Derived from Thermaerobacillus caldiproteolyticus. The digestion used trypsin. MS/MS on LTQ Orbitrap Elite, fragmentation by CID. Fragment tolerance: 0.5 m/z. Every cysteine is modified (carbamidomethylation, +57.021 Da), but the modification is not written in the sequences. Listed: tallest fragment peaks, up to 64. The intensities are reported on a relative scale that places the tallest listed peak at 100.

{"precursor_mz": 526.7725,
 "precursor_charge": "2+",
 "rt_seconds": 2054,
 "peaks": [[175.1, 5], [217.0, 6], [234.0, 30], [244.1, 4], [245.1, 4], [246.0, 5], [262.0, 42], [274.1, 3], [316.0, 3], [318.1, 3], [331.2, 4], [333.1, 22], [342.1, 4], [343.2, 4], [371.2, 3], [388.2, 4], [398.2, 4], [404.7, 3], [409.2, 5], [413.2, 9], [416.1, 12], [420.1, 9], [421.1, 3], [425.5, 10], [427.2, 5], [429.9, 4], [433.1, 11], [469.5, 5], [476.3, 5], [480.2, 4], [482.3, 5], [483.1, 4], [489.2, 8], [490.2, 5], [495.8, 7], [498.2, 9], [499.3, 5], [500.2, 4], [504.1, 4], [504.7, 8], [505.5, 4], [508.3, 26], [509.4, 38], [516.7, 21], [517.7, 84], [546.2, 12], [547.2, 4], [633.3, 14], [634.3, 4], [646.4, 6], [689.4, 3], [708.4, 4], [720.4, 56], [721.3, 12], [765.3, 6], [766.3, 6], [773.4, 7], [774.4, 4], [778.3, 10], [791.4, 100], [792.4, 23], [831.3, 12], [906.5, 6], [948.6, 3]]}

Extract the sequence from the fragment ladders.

Taking the precursor at m/z 526.7725 with its charge of 2+, we get a neutral mass of 1051.530 Da.

y ladder, read from the C-terminal end, beginning with water plus a proton (19.018):
y? 388.2: +369.2 = a gap, not read here
y? 489.2: +101.0 = T
y? 546.2: +57.0 = G
y? 633.3: +87.1 = S
y? 720.4: +87.1 = S
y? 791.4: +71.0 = A
Gap between the last y ion and the whole peptide (MH+): 261.1 = a mass that would fit C(+57.02) + T, or F + N, or M(+15.99) + N

b series, N-terminal residue first, counted from a proton (1.007):
b2 262.0: +261.0 = a mass that would fit C(+57.02) + T, or F + N, or M(+15.99) + N
b3 333.1: +71.1 = A
b4 420.1: +87.0 = S
b? 778.3: +358.2 = a gap, not read here
b? 906.5: +128.2 = K/Q
Gap between the last b ion and the whole peptide (MH+, less water): 128.0 = K/Q

Given the precursor mass, the b ion at 778.3 and the y ion at 388.2 break bonds that are 113.0 apart: L/I

These steps get as far as <gap 261.0>ASSGTL(K/Q)(K/Q), leaving the gaps open. Mass does not tell L from I, so L stands for either.

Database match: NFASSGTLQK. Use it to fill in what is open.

NF weighs 261.111, for the gap of 261.0.
Whole peptide: calculated 1051.530 Da, measured 1051.530.

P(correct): 0.99
Fragment ions:
m/z 234.0: a2
m/z 244.1: b2-H2O
m/z 245.1: b2-NH3
m/z 262.0: b2
m/z 316.0: b3-NH3
m/z 333.1: b3
m/z 371.2: y3-NH3
m/z 388.2: y3
m/z 420.1: b4
m/z 421.1: b4 13C
m/z 489.2: y4
m/z 517.7: parent-H2O(2+)
m/z 546.2: y5
m/z 633.3: y6
m/z 634.3: y6 13C
m/z 720.4: y7
m/z 721.3: y7 13C
m/z 773.4: y8-H2O
m/z 778.3: b8
m/z 791.4: y8
m/z 792.4: y8 13C
m/z 906.5: b9